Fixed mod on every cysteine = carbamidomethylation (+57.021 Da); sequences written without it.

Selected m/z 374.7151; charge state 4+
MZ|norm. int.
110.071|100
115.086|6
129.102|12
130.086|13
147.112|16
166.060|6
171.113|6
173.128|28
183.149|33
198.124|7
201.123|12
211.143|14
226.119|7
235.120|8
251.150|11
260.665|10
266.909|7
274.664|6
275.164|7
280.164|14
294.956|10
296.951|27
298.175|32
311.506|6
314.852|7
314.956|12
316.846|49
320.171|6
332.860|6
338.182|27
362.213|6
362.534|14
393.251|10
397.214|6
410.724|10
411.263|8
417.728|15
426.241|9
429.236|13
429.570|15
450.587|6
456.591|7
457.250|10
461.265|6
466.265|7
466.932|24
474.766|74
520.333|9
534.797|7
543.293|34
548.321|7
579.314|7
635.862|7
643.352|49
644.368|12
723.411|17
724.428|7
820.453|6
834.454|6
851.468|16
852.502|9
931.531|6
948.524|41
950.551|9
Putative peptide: PLSIHPQGIRYSK, probability 0.99
Elemental formula: C68H110N20O18
Error: +0.4 ppm
Bond coverage: 9 of 12
Species: Homo sapiens
Measured neutral mass: 1494.831 Da
Residues whose order the peaks leave open: G8-R10, Y11-S12
Fragment assignments:
147.11 y1
397.21 y3
723.41 y6
362.21 y6(2+)
851.47 y7
426.24 y7(2+)
948.52 y8
474.77 y8(2+)
316.85 y8(3+)
543.29 y9(2+)
362.53 y9(3+)
643.35 y11(2+)
429.24 y11(3+)
466.93 y12(3+)
211.14 b2
298.18 b3
411.26 b4
548.32 b5
274.66 b5(2+)
450.59 b12(3+)
129.10 y1-H2O
130.09 y1-NH3
834.45 y7-NH3
417.73 y7-NH3(2+)
280.16 b3-H2O
393.25 b4-H2O
183.15 a2
171.11 int GI
173.13 int LS-CO
198.12 int PQ-CO
201.12 int LS
226.12 int PQ
235.12 int HP
251.15 int IH
320.17 int RY
338.18 int SIH
110.07 imm. H
429.57 y11(3+) M+1

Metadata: Organism: Homo sapiens. Protein digestion was performed with trypsin. Fragmentation: HCD.